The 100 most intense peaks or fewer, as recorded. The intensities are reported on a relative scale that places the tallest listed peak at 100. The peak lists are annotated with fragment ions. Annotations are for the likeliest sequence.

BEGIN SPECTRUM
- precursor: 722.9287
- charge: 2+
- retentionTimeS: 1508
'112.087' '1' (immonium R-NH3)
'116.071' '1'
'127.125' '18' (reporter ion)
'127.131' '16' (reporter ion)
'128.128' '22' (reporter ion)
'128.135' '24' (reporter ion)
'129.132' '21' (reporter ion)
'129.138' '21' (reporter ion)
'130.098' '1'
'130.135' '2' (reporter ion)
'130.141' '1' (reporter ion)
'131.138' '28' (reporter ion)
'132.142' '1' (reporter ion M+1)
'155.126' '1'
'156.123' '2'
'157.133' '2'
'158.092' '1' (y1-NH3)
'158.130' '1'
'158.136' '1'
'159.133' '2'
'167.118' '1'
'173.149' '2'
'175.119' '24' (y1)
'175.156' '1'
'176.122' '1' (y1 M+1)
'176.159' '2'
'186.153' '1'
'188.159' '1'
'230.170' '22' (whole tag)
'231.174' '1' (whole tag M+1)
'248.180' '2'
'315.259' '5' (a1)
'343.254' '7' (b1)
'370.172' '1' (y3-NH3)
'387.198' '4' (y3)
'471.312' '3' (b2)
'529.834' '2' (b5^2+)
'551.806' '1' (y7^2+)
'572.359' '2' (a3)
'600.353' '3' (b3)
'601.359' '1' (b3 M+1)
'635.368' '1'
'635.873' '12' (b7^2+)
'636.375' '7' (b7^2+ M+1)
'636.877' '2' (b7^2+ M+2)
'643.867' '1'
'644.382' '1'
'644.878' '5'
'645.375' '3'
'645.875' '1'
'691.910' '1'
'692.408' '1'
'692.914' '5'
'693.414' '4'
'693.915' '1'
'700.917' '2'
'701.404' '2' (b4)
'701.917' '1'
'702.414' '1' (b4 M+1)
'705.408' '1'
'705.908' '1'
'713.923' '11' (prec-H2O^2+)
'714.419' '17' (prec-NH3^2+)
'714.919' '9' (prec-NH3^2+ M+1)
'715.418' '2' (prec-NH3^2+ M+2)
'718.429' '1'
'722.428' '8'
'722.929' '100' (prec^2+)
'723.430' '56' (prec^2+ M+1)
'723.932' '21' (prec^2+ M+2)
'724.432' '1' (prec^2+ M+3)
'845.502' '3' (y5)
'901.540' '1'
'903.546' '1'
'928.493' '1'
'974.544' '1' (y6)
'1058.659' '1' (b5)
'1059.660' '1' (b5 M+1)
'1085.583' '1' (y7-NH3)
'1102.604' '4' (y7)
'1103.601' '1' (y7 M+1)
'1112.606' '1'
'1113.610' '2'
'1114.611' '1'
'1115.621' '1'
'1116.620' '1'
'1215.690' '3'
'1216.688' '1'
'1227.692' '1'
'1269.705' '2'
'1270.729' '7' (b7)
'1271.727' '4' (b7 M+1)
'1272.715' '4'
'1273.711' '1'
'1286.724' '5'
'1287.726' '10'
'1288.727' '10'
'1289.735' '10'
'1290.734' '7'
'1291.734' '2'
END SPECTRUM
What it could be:
* [TMT6plex]-LQETK[TMT6plex]PDR 99%
PTMs: a TMT 6/10/11-plex tag on the N-terminus and a TMT 6/10/11-plex tag on K5
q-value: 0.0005
Protein: Translationally-controlled tumor protein homolog (TPT1, A0A669E4T6)
Protein positions: 101-108
Taxon: Oreochromis niloticus
Order not fixed by the main ion series: P6-D7

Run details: The specimen is from Oreochromis niloticus niloticus. Sample conditions: fraction: 10. The peptides result from digestion with trypsin. Spectra were recorded on Q Exactive using HCD fragmentation.